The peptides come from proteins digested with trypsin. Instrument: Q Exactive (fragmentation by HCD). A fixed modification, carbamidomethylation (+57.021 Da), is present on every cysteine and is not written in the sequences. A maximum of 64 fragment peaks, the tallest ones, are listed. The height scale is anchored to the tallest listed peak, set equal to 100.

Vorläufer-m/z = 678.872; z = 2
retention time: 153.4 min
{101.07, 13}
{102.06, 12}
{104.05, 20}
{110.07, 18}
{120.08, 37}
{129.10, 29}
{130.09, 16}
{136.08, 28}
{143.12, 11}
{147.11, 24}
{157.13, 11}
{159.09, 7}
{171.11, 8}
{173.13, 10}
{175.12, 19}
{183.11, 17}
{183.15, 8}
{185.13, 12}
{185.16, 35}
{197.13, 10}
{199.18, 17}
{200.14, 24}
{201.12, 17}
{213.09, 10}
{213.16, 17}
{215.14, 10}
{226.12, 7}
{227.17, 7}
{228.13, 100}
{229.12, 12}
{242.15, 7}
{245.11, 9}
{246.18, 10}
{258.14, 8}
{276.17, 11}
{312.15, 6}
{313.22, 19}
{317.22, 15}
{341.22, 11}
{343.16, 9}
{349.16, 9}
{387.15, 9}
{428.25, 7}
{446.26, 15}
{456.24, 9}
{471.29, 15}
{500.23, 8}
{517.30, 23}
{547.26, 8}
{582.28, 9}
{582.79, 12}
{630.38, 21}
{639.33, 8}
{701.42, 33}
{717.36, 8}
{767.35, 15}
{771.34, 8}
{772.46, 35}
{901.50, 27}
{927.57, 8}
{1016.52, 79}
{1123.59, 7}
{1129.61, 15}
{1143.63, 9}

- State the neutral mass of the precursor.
  1355.729 Da. Working: subtract the proton mass 1.00728 from the m/z, then multiply by 2.

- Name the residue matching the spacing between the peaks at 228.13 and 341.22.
  The difference is 113.09, which corresponds to leucine or isoleucine (L/I), residue mass 113.08.

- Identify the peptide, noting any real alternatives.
  #1 GGLIDEAALAEAVK (prob. 99%)

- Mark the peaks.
  m/z 102.06: imm(E)
m/z 129.10: y1-H2O
m/z 130.09: y1-NH3
m/z 143.12: GL-CO internal
m/z 147.11: y1
m/z 157.13: AL-CO internal
m/z 171.11: GL internal
m/z 185.13: AL internal
m/z 199.18: LI-CO internal
m/z 200.14: a3
m/z 201.12: ID-CO internal
m/z 227.17: LI internal
m/z 228.13: b3
m/z 229.12: ID internal
m/z 246.18: y2
m/z 313.22: a4
m/z 317.22: y3
m/z 341.22: b4
m/z 387.15: DEAA internal
m/z 428.25: y4-H2O
m/z 446.26: y4
m/z 456.24: b5
m/z 517.30: y5
m/z 630.38: y6
m/z 701.42: y7
m/z 772.46: y8
m/z 901.50: y9
m/z 1016.52: y10
m/z 1129.61: y11

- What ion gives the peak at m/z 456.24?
  m/z 456.24 = b5; the first 5 residues (GGLID), charge 1+.

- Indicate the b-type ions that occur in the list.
  b3, b4 and b5.

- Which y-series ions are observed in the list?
  y1, y2, y3, y4, y5, y6, y7, y8, y9, y10 and y11.